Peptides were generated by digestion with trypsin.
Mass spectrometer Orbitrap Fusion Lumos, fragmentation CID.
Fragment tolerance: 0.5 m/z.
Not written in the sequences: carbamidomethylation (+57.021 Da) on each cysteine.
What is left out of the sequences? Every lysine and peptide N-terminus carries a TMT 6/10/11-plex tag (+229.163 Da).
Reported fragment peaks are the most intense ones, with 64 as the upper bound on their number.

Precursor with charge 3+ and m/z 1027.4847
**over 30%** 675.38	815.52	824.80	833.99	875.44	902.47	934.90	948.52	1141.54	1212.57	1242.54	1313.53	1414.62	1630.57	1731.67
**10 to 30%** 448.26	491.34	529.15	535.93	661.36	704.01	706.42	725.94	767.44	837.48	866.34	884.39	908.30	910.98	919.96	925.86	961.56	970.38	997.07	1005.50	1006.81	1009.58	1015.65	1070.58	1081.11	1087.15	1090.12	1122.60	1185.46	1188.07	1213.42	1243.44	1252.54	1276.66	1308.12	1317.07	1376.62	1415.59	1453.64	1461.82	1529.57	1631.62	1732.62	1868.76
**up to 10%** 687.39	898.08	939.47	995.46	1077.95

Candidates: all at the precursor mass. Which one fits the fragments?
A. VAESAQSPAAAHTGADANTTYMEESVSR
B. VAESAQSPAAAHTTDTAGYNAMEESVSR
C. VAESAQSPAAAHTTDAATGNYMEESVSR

VAESAQSPAAAHTTDTAGYNAMEESVSR, candidate B. In terms of matched b and y ions, the counts are 28 for A, 38 for B and 30 for C.

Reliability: 99%
Marked peaks: 448.26 is y4, 706.42 is y6, 908.30 is y8, 1185.46 is y10, 1242.54 is y11, 1313.53 is y12, 1414.62 is y13, 1529.57 is y14, 1630.57 is y15, 1731.67 is y16, 866.34 is y16(2+), 1868.76 is y17, 934.90 is y17(2+), 970.38 is y18(2+), 1090.12 is y21(2+), 1276.66 is y25(2+), 1376.62 is y27(2+), 529.15 is b3, 687.39 is b5, 902.47 is b7, 1070.58 is b9, 535.93 is b9(2+), 1141.54 is b10, 1212.57 is b11, 675.38 is b12(2+), 725.94 is b13(2+), 833.99 is b15(2+), 919.96 is b17(2+), 948.52 is b18(2+), 1087.15 is b20(2+), 1122.60 is b21(2+), 1188.07 is b22(2+), 1252.54 is b23(2+), 1317.07 is b24(2+), 1453.64 is b27(2+), 925.86 is y17-18(2+), 961.56 is y18-18(2+), 997.07 is y19-18(2+), 1081.11 is y21-18(2+), 767.44 is b14-18(2+), 824.80 is b15-18(2+), 875.44 is b16-18(2+), 910.98 is b17-18(2+), 939.47 is b18-18(2+), 1077.95 is b20-18(2+), 1308.12 is b24-18(2+), 815.52 is b6 or y15(2+), 884.39 is b16(2+) or b7-18, 1213.42 is b11+i, 1243.44 is y11+i, 1415.59 is y13+i, 1631.62 is y15+i, 1732.62 is y16+i